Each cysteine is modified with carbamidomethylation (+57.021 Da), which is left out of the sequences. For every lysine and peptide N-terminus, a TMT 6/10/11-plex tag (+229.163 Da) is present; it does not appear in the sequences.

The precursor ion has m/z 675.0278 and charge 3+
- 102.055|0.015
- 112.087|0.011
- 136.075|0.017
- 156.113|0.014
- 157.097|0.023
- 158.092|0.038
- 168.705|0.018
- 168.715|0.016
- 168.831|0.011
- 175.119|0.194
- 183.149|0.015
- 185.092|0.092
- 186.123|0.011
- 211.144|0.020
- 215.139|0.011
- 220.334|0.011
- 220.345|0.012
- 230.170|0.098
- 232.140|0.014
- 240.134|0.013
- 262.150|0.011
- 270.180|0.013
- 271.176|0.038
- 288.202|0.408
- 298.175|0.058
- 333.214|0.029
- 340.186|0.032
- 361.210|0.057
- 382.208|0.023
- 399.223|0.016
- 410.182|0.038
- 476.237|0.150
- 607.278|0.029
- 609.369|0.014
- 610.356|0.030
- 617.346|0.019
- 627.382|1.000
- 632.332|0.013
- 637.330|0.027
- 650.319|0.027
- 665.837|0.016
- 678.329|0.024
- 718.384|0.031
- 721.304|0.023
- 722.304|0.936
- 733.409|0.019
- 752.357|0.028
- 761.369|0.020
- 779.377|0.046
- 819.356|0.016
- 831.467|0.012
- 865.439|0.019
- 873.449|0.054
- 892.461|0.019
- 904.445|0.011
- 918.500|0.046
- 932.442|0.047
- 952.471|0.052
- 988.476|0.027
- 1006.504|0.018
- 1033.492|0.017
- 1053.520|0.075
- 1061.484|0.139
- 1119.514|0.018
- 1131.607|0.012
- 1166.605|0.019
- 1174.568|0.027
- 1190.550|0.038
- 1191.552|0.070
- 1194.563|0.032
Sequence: DFGETINVSINQTLSR (confidence 90%)
Modified residues: only the fixed ones; Calculated mass: 2022.0585 Da; Bonds covered: 9 of 15; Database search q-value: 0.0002; From protein: Protein-export membrane protein SecF (secF, A0A6P1ZKZ6); Residues: 275-290; Organism: Oceanidesulfovibrio marinus; Order taken from the database: D1-E4, N11-L14
Interpreted peaks: {"y1": 175.119, "y2": 262.150, "y6": 718.384, "y7": 831.467, "y8": 918.500, "y10": 1131.607, "b4": 678.329, "b5": 779.377, "b6": 892.461, "b7": 1006.504, "y1-NH3": 158.092, "b5-H2O": 761.369, "imm(E)": 102.055, "imm(R-NH3)": 112.087, "intact tag": 230.170}
Another precursor seems to contribute: MDMDPLELR/2 at m/z 674.84, with y2 288.202, b2 476.237, b3 607.278, y5 627.382, b4 722.304, b5 819.356, y7 873.449, b6 932.442, y8 988.476, b7 1061.484, b8 1174.568

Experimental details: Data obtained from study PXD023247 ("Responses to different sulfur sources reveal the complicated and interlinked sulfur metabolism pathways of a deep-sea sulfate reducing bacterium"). In terms of species, the sample is from Oceanidesulfovibrio marinus. Experimental condition: run type: fraction series; strain: CS1; material: cells. For digestion, trypsin was used. Fragment spectra were generated by HCD and measured on Q Exactive Plus.